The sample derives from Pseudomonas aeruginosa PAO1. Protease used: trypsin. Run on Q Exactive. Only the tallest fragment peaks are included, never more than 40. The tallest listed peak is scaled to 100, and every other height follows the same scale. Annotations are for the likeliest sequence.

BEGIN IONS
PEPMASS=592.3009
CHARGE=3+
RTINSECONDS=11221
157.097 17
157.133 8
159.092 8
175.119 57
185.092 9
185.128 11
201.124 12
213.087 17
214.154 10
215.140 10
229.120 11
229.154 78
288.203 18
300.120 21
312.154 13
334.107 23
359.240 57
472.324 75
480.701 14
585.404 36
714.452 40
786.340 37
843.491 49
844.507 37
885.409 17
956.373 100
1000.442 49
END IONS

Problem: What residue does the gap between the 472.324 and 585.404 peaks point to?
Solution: The spacing comes out at 113.080. That corresponds to leucine or isoleucine (L/I), residue mass 113.084.

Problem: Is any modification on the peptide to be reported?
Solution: Yes (oxidation on M3).

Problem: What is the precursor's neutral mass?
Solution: 1773.881 Da, which is the difference m/z − 1.00728 multiplied by 3.

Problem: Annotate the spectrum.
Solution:
ion	m/z
y1 +R	175.12
y2 +I	288.20
y3 +A	359.24
y4 +L	472.32
y5 +I	585.40
y6 +E	714.45
y7 +E	843.49
b3 +GEM[Oxidation]	334.11
GV internal	157.10
LA-CO internal	157.13
LA internal	185.13
VE-CO internal	201.12
VE internal	229.12

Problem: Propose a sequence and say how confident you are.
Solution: GEM[Oxidation]LGVDDVEEILAIR
Assignment confidence: very high, 99%

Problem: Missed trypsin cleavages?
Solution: Zero missed sites.